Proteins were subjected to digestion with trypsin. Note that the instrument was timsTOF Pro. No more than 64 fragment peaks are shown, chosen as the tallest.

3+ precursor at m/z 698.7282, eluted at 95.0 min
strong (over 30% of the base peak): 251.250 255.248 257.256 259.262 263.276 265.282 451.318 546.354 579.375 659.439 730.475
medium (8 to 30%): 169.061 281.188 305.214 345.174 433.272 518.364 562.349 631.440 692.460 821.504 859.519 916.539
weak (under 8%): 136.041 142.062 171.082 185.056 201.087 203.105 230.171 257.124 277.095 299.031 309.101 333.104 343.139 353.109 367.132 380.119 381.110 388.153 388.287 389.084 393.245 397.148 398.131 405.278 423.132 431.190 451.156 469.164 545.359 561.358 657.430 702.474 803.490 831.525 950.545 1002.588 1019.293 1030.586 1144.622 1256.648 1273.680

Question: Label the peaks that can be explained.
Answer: 451.318 -> y1 | 579.375 -> y2 | 692.460 -> y3 | 821.504 -> y4 | 950.545 -> y5 | 433.272 -> b1 | 546.354 -> b2 | 659.439 -> b3 | 730.475 -> b4 | 859.519 -> b5 | 916.539 -> b6 | 1030.586 -> b7 | 1144.622 -> b8 | 562.349 -> y2-17 | 803.490 -> y4-18 | 1256.648 -> b9-17 | 405.278 -> a1 | 518.364 -> a2 | 631.440 -> a3 | 831.525 -> a5 | 1002.588 -> a7 | 305.214 -> tag ion

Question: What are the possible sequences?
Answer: [+304.2071]-QLIAEGNNEELQK[+304.2071] [almost certain]

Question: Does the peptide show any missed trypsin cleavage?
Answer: No site was missed.

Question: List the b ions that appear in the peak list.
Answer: b1, b2, b3, b4, b5, b6, b7 and b8.

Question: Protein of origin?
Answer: Phosphoglucomutase-2 (Pgm2, G3IFE7), residues 45 to 57.

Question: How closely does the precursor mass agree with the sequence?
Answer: The calculated m/z comes out at 698.7277, for an error of +0.7 ppm.